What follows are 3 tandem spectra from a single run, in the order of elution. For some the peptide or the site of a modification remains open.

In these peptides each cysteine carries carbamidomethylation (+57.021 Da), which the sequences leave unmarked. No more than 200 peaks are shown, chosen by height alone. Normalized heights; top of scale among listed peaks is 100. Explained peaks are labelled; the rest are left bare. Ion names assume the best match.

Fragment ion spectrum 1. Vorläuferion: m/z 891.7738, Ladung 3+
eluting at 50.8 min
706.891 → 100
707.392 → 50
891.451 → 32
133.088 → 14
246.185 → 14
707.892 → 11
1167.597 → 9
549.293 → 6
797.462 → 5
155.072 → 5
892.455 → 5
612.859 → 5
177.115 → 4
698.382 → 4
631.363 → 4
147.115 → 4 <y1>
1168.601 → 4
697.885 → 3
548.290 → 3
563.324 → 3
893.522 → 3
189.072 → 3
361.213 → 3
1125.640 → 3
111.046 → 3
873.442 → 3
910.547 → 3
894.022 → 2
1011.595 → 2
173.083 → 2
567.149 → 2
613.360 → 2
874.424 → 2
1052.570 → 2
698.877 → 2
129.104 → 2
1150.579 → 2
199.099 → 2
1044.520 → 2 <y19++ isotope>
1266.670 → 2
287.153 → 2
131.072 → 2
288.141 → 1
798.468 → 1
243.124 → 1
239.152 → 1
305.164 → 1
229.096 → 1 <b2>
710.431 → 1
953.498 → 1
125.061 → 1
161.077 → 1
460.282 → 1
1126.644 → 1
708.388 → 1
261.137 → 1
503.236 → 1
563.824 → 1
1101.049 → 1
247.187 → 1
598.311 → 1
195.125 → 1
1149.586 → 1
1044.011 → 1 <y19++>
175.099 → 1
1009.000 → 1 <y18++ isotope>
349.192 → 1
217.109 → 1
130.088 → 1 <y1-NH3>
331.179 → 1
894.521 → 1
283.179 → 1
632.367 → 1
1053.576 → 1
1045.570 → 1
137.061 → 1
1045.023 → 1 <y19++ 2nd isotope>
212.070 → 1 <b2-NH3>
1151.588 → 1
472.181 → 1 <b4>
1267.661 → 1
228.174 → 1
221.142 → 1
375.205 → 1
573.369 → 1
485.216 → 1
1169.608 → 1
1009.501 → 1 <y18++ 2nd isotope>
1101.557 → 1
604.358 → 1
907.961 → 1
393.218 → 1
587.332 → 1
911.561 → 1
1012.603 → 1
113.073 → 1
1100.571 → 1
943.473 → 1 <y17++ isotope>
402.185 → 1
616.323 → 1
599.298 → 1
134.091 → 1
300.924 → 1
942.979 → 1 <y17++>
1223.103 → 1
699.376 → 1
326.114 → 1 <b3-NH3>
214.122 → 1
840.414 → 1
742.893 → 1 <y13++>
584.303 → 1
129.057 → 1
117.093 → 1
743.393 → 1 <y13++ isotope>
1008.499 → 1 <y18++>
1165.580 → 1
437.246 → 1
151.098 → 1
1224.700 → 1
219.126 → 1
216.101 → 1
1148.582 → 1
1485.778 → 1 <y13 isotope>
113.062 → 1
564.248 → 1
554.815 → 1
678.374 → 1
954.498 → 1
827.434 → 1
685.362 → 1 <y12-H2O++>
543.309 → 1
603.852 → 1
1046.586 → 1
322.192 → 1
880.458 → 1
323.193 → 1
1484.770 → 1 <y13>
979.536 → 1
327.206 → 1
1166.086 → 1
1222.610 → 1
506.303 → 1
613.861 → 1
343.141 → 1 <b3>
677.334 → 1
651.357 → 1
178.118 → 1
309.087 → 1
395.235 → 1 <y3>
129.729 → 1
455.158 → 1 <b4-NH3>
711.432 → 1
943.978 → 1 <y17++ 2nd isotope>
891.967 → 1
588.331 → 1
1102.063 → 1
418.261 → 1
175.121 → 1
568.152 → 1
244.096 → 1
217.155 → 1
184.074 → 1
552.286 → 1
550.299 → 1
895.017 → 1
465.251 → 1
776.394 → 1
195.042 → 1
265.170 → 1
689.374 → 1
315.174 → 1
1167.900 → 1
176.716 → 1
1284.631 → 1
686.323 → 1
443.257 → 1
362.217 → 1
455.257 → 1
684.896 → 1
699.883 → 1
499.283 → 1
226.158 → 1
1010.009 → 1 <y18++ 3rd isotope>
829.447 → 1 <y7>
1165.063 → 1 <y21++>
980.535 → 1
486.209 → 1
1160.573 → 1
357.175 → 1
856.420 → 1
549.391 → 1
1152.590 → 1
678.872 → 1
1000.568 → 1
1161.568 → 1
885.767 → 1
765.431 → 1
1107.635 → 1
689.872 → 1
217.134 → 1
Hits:
  NNNELAMAAEEPKVSEDGLTYTFK via the M+2 peak, uncertain

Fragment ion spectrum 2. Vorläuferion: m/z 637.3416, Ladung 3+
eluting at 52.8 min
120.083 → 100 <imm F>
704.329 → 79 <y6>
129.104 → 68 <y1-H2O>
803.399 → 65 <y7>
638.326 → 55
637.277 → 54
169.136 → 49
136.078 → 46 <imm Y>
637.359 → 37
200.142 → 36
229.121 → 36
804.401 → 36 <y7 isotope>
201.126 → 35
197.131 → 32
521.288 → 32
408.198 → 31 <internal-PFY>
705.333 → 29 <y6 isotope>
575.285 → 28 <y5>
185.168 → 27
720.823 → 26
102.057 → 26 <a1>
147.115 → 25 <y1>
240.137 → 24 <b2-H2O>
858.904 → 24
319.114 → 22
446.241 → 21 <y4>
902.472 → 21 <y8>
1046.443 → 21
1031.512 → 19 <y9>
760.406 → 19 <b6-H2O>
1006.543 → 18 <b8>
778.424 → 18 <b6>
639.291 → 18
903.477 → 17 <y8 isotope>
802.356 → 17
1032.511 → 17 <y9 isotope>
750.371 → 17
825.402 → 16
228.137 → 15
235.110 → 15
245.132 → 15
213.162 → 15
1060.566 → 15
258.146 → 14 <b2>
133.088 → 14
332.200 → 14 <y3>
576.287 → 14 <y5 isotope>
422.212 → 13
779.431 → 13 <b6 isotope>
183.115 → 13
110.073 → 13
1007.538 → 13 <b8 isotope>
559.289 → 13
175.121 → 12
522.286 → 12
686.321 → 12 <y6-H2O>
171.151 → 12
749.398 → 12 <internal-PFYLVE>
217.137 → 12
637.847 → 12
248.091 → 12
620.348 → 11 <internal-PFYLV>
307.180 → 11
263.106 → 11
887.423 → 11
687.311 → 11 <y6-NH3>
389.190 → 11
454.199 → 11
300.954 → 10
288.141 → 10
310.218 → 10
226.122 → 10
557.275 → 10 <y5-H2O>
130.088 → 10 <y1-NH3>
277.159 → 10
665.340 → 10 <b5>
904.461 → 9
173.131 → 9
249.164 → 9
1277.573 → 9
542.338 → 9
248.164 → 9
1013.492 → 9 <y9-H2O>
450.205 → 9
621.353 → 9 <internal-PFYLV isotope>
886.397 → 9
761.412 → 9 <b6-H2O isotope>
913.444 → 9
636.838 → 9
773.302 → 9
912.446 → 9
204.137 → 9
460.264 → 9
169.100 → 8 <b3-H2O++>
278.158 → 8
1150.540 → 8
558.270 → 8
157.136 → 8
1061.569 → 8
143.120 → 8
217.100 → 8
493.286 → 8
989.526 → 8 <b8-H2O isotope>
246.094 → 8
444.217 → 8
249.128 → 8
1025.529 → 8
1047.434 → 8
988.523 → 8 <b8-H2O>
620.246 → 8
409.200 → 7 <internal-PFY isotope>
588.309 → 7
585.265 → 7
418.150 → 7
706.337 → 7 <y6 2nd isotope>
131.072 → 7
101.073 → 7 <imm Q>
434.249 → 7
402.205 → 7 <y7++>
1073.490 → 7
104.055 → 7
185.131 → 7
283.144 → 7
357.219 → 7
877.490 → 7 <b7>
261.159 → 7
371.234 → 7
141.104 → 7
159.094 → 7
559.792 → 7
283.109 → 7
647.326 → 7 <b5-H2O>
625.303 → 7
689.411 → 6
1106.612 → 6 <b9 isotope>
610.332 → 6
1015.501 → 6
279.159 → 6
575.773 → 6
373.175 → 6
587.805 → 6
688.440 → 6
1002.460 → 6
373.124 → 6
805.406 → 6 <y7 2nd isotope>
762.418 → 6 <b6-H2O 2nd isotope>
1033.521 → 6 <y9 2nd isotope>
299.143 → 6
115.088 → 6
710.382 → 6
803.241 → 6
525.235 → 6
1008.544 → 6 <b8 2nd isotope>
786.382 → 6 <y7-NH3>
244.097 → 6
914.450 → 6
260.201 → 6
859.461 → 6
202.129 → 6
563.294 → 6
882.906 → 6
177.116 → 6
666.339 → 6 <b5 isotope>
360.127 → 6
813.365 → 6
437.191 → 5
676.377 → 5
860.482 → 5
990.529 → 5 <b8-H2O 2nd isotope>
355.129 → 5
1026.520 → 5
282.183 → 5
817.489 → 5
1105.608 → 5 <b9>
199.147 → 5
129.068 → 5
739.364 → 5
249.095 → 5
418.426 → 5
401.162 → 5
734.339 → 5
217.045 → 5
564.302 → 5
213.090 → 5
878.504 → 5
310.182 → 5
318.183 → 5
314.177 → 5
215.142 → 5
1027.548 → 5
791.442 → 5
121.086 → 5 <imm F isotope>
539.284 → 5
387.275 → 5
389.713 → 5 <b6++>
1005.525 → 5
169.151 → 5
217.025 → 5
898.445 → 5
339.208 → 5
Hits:
  EKPFYLVEVVEENGQK via the M+2 peak, secure
Formula: C87H134N20O28 | Bonds covered: 11 of 15 | Source protein: o-succinylbenzoate synthase (menC, A0AAW8R7E2)

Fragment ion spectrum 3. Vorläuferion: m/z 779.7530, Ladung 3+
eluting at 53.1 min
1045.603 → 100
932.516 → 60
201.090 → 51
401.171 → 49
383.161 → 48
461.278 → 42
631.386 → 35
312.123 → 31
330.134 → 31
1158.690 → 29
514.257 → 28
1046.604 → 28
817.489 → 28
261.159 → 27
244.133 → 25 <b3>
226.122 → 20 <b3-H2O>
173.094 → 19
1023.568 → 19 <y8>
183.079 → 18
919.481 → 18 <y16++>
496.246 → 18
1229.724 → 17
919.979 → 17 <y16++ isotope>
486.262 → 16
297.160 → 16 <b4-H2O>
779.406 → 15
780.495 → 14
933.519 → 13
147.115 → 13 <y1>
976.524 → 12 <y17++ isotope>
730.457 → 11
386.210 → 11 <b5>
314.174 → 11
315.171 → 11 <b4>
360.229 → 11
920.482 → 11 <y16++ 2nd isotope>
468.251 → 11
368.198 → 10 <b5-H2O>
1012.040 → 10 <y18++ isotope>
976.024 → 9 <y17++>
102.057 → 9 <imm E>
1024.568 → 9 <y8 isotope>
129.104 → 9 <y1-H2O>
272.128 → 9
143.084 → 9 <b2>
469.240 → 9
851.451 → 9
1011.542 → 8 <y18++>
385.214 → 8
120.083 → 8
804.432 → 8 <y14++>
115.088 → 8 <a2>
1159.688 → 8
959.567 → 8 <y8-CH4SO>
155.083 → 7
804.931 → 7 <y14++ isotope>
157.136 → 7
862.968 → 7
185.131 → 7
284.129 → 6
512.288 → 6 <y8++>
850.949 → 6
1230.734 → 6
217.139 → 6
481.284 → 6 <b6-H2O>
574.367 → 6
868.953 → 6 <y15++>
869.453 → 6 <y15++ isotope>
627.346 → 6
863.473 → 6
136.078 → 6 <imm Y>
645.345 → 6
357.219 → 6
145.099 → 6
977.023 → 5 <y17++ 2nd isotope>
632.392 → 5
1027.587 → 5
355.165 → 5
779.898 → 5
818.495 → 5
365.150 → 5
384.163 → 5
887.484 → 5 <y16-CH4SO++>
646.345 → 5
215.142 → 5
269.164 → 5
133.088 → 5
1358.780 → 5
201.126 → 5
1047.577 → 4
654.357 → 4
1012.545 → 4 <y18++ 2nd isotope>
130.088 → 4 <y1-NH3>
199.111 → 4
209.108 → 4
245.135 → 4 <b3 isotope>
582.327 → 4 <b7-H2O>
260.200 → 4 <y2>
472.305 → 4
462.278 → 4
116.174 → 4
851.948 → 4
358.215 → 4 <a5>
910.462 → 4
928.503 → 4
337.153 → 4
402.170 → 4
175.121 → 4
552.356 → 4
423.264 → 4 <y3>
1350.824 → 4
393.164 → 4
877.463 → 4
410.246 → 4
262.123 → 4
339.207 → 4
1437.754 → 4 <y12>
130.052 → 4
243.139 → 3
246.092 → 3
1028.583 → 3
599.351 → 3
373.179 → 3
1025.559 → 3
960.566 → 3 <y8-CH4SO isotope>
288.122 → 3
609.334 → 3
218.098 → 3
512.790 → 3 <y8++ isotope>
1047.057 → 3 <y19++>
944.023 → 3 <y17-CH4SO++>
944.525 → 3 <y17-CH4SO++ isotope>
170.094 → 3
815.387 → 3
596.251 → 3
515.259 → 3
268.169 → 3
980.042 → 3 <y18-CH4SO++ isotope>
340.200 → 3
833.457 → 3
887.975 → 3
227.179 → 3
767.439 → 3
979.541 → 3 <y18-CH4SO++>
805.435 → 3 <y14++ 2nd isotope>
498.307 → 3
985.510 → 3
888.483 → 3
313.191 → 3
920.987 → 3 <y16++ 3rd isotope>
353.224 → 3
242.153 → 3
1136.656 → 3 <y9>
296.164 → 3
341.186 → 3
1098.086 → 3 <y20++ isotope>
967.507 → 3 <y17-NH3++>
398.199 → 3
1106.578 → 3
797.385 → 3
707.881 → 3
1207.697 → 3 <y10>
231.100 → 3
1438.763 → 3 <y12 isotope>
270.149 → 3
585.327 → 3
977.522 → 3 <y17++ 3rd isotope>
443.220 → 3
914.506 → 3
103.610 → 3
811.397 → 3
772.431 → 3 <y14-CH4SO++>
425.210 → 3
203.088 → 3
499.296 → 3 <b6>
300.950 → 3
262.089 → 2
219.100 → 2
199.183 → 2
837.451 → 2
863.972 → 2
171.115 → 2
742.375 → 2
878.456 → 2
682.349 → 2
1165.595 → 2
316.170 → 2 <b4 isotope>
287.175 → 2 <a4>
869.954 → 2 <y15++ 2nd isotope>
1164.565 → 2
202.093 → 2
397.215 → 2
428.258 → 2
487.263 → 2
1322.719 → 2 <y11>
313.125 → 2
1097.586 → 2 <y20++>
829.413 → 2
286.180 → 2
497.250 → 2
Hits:
  AATAALTEGIDDALPM(ox)KVEYLK via the M+1 peak, secure
Formula: C103H170N24O35S | Bonds covered: 15 of 21 | Source protein: Aminotransferase (CKN69_07995, A0A7Z8G448)

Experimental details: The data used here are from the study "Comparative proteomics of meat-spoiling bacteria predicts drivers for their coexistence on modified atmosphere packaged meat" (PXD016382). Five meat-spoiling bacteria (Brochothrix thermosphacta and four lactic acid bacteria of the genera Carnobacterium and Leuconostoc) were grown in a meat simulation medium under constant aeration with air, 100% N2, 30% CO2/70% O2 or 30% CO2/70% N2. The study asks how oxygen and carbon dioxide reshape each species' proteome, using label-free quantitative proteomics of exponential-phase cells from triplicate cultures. Conditions of this sample: material: bacterial cells; medium: meat simulation medium; time: exponential growth phase. Digestion: trypsin. Spectra were acquired by HCD fragmentation; the instrument was Q Exactive HF-X.